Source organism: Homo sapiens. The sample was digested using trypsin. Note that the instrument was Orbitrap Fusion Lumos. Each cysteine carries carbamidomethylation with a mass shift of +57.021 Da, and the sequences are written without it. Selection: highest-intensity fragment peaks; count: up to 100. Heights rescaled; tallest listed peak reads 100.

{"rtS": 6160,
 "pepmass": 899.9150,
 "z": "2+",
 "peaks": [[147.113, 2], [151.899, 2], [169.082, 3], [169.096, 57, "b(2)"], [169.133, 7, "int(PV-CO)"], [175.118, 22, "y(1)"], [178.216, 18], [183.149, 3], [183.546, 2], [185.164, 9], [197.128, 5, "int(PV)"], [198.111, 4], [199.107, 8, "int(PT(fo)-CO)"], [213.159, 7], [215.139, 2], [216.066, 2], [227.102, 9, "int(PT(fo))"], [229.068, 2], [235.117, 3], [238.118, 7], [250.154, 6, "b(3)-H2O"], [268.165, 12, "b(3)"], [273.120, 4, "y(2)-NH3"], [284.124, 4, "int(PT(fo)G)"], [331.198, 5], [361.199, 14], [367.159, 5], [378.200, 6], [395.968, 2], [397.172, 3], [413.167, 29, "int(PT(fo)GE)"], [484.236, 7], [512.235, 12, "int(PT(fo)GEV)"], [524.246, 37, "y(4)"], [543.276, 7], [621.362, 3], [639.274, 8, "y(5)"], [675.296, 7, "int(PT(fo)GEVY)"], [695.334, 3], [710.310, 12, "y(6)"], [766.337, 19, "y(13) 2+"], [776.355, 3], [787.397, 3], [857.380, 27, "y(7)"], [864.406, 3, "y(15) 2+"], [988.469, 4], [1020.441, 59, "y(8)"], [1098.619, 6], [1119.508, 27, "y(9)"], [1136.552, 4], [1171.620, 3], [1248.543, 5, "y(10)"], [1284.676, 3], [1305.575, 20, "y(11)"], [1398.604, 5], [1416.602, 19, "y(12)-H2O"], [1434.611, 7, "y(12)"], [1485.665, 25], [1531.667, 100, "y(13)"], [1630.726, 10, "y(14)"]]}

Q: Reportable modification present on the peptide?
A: Yes. To be listed: formylation on T5.

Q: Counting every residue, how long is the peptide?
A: 16 amino acid residues.

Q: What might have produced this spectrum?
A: APVPT(fo)GEVYFADSFDR [90%]

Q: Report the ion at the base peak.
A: m/z 1531.667 is y(13): the last 13 residues (PTGEVYFADSFDR), charge 1+.

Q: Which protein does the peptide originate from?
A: Calnexin (CANX, P27824), residues 62 to 77.